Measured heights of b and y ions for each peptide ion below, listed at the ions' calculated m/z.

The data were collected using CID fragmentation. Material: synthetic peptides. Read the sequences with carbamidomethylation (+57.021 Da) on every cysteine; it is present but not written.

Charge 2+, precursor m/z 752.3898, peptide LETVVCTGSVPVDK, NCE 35
243.134	3	b2
262.140	6	y2
344.182	4	b3
361.208	1	y3
443.250	4	b4
458.261	100	y4
531.268	2	y10(2+)
542.318	6	b5
557.329	7	y5
631.326	11	y12(2+)
644.361	6	y6
701.383	15	y7
702.349	8	b6
802.430	13	y8
803.397	8	b7
860.418	3	b8
947.450	4	b9
962.461	39	y9
1046.519	27	b10
1061.530	29	y10
1160.598	5	y11
1242.640	2	b12
1261.646	8	y12
1357.667	2	b13

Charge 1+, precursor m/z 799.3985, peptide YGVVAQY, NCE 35
310.140	11	y2
320.160	13	b3
381.177	13	y3
419.229	19	b4
480.245	13	y4
490.266	43	b5
579.314	3	y5
618.325	100	b6
636.335	3	y6

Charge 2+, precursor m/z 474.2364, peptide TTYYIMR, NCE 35
175.119	13	y1
203.103	27	b2
306.159	6	y2
366.166	4	b3
373.189	11	y5(2+)
419.243	10	y3
423.713	2	y6(2+)
529.229	3	b4
582.307	26	y4
642.313	2	b5
745.370	100	y5
773.354	2	b6
846.418	2	y6

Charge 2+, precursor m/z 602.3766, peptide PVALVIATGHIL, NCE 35
197.128	8	b2
245.186	3	y2
268.166	15	b3
381.250	24	b4
382.245	10	y3
439.266	16	y4
468.797	2	y9(2+)
480.318	85	b5
504.316	2	y10(2+)
536.829	57	b11(2+)
540.314	31	y5
553.850	3	y11(2+)
593.402	100	b6
611.351	23	y6
664.439	21	b7
724.435	53	y7
765.487	13	b8
822.508	4	b9
823.504	34	y8
936.588	11	y9
959.567	13	b10
1007.625	29	y10
1072.651	3	b11
1106.693	1	y11

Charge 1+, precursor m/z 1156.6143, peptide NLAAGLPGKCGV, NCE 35
463.233	3	y4
520.255	1	y5
540.314	6	b6
617.308	100	y6
730.392	7	y7
787.413	9	y8
822.483	2	b9
858.450	11	y9
929.487	11	y10
982.514	9	b10
1039.535	4	b11
1042.571	3	y11

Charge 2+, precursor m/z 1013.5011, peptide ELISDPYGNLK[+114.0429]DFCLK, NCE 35
356.218	2	b3
420.228	8	y3
558.277	5	b5
567.296	21	y4
576.298	1	y8(2+)
604.808	2	y9(2+)
682.323	23	y5
686.340	3	y10(2+)
730.357	1	b12(2+)
734.866	100	y11(2+)
792.380	11	y12(2+)
818.393	6	b7
835.896	32	y13(2+)
875.415	4	b8
883.906	4	b14(2+)
892.438	21	y14(2+)
924.461	21	y6
940.448	1	b15(2+)
948.980	3	y15(2+)
989.457	4	b9
1037.545	12	y7
1102.542	5	b10
1151.588	10	y8
1208.609	31	y9
1344.679	5	b11
1371.673	7	y10
1459.706	7	b12
1468.725	72	y11
1583.752	8	y12
1606.775	4	b13
1670.784	8	y13
1766.805	1	b14
1879.890	1	b15

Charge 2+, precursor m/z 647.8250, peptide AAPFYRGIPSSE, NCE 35
235.092	3	y2
322.124	4	y3
387.203	5	b4
419.177	72	y4
487.266	3	b9(2+)
532.261	5	y5
550.266	1	b5
574.298	4	b11(2+)
576.788	89	y10(2+)
589.283	2	y6
612.306	2	y11(2+)
706.367	4	b6
745.384	1	y7
876.473	100	b8
908.447	3	y8
1060.557	2	b10
1152.568	3	y10

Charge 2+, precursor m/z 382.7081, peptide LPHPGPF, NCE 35
166.086	2	y1
211.144	2	b2
251.642	3	b5(2+)
263.139	43	y2
277.640	3	y5(2+)
300.169	11	b6(2+)
320.160	8	y3
326.166	23	y6(2+)
348.203	90	b3
417.213	100	y4
445.256	2	b4
502.277	30	b5
554.272	7	y5
599.330	4	b6
651.325	54	y6

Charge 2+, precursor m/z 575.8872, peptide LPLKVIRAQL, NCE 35
211.144	8	b2
324.228	7	b3
331.198	1	y3
410.792	3	b7(2+)
414.277	11	y7(2+)
446.311	2	b8(2+)
452.323	12	b4
470.819	16	y8(2+)
487.299	16	y4
510.340	43	b9(2+)
519.345	100	y9(2+)
551.392	21	b5
600.383	39	y5
664.476	7	b6
699.451	62	y6
820.577	7	b7
827.546	32	y7
891.614	5	b8
940.630	16	y8
1019.672	1	b9
1037.683	3	y9

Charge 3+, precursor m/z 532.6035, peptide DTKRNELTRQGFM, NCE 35
297.127	7	y2
372.685	7	b6(2+)
429.227	15	b7(2+)
479.751	7	b8(2+)
482.207	5	y4
491.245	5	y8(2+)
501.278	10	b4
557.802	7	b9(2+)
615.321	5	b5
621.831	10	b10(2+)
626.317	20	y10(2+)
638.308	10	y5
650.342	37	b11(2+)
690.364	27	y11(2+)
723.876	100	b12(2+)
739.356	41	y6
740.888	20	y12(2+)
852.440	10	y7

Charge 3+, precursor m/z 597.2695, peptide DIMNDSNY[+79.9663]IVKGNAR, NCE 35
229.118	8	b2
246.156	1	y2
360.159	3	b3
417.220	3	y4
474.202	2	b4
500.752	2	y8(2+)
545.315	2	y5
557.774	4	y9(2+)
589.229	2	b5
601.290	1	y10(2+)
644.384	1	y6
658.803	22	y11(2+)
715.805	41	b12(2+)
772.826	11	b13(2+)
781.345	100	y13(2+)

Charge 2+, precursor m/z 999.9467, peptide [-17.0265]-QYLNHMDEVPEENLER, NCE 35
531.289	6	y4
639.289	16	b5
660.331	6	y5
749.336	11	y12(2+)
770.329	11	b6
789.374	5	y6
806.357	5	y13(2+)
862.899	2	y14(2+)
885.356	16	b7
886.427	100	y7
944.431	2	y15(2+)
985.495	13	y8
1014.399	21	b8
1113.467	41	b9
1114.537	40	y9
1229.564	23	y10
1339.562	2	b11
1360.605	15	y11
1468.605	2	b12
1497.664	2	y12
1824.775	1	b15

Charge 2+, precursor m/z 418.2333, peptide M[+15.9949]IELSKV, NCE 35
246.181	14	y2
261.127	39	b2
333.213	26	y3
359.694	44	b6(2+)
390.169	30	b3
446.297	31	y4
503.253	11	b4
575.340	100	y5
590.285	24	b5
688.424	6	y6
718.380	26	b6